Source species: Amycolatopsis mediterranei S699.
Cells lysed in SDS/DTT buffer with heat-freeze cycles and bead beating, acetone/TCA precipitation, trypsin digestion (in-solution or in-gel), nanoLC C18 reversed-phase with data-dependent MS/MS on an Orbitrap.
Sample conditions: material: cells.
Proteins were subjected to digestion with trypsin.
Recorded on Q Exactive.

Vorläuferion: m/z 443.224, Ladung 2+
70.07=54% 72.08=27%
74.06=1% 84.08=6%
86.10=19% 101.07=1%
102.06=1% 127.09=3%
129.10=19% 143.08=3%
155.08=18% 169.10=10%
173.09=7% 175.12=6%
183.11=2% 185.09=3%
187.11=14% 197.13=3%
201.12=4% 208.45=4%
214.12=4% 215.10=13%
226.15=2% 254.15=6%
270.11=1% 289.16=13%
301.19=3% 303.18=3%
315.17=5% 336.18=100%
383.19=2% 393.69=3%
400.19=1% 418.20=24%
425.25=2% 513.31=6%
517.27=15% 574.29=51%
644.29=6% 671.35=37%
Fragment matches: 70.07 is immonium P; 72.08 is immonium V; 102.06 is immonium E; 127.09 is int(PG-28); 155.08 is int(PG); 175.12 is y1; 187.11 is a2; 215.10 is b2; 254.15 is int(PGV); 270.11 is int(DPG); 289.16 is y3; 336.18 is y7(2+); 383.19 is int(PGVE); 393.69 is y8(2+); 400.19 is y4-18; 418.20 is y4; 517.27 is y5; 574.29 is y6; 671.35 is y7
Proposed sequence: VDPGVEGGR (prob. 99%)
PTMs: none
Chemical formula: C36H60N12O14
Calculated mass: 884.4352 Da
Share of listed intensity explained: 78%
Cleavages seen: 7 of 8
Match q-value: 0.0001
From protein: Aspartate-semialdehyde dehydrogenase (asd, A0A9R0UE36)
Location: 308-316
Protein's organism: Amycolatopsis mediterranei
Measured neutral mass: 884.433 Da
Order not shown by the fragments: none